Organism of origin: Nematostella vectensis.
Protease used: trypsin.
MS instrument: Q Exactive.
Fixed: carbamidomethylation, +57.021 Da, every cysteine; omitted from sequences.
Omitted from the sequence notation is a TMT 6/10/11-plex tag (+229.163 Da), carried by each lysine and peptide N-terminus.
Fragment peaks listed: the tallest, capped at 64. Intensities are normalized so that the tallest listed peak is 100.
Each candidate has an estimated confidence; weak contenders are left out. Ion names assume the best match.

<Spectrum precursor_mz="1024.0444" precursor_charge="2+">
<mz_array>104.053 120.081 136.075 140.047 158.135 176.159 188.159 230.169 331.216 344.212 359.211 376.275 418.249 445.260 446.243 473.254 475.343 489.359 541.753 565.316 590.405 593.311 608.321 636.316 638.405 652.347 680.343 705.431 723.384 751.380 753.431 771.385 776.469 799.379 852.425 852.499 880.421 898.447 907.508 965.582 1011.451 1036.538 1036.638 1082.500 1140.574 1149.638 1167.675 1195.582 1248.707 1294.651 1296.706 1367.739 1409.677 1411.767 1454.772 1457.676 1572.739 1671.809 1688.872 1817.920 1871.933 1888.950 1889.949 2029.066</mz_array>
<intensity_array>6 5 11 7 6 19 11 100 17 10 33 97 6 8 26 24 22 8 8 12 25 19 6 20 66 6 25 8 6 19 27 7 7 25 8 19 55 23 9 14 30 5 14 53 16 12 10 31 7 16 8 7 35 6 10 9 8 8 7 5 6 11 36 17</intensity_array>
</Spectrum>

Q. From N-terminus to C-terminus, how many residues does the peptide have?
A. Its length is 14 residues.

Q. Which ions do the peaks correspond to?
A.
- intact tag, 230.169
- y_1, 376.275
- y_3, 638.405
- b_6, 880.421
- b_8, 1082.500
- b_11, 1409.677
- b_1, 359.211
- b_9, 1195.582
- y_4, 753.431
- b_2, 446.243
- b_4, 680.343
- y_2, 475.343
- b_5, 751.380
- b_3, 593.311
- y_5, 852.499
- a_1, 331.216
- b_10, 1294.651
- y_6, 965.582
- a_3, 565.316
- imm. Y, 136.075
- y_11, 1454.772
- b_13, 1671.809
- b_12, 1572.739
- a_6, 852.425
- y_9, 1296.706
- y_13, 1688.872
- y_10, 1367.739
- a_2, 418.249
- a_4, 652.347
- a_5, 723.384
- imm. M, 104.053
- imm. F, 120.081

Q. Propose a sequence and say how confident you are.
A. ESFSAEMALVDYVK [0.99]

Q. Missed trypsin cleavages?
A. Missed cleavages: none.